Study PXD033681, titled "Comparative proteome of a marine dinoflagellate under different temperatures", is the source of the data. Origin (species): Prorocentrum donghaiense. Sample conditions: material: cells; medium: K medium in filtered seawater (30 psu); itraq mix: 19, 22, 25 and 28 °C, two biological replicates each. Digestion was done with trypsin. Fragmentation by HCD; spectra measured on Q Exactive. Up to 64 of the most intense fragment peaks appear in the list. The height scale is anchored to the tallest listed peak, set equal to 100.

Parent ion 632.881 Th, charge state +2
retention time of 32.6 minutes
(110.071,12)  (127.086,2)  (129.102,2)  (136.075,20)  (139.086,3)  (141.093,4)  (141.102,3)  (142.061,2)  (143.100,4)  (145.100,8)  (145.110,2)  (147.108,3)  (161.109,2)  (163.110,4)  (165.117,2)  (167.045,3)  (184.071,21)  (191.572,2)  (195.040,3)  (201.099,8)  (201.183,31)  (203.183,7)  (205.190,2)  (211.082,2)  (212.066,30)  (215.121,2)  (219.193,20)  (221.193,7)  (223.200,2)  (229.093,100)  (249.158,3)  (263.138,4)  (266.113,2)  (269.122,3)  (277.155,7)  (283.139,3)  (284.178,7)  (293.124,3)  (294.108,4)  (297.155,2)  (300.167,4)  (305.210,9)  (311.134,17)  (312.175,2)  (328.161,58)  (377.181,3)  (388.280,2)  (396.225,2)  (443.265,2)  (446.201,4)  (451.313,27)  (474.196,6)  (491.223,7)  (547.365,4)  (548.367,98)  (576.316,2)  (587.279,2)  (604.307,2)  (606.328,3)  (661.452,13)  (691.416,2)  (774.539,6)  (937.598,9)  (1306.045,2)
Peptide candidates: {"NNVYLLPK(itraq8)": 0.99}
Mods: an iTRAQ 8-plex tag on K8
Chemical formula: C52[13C]7H97N14[15N]O15
Monoisotopic mass: 1263.7494 Da
Cleavages seen: 6 of 7
Precursor neutral mass: 1263.747 Da
Residues whose order the peaks leave open: none
Explained peaks: {"y1": 451.313, "y2": 548.367, "y3": 661.452, "y4": 774.539, "y5": 937.598, "b2": 229.093, "b3": 328.161, "b4": 491.223, "b5": 604.307, "b2-H2O": 211.082, "b2-NH3": 212.066, "b3-NH3": 311.134, "b4-NH3": 474.196, "b5-NH3": 587.279, "a2": 201.099, "a3": 300.167, "a5": 576.316, "int(YL-CO)": 249.158, "int(VY)": 263.138, "int(YL)": 277.155, "int(NVY)": 377.181, "immonium Y": 136.075, "tag ion": 305.210}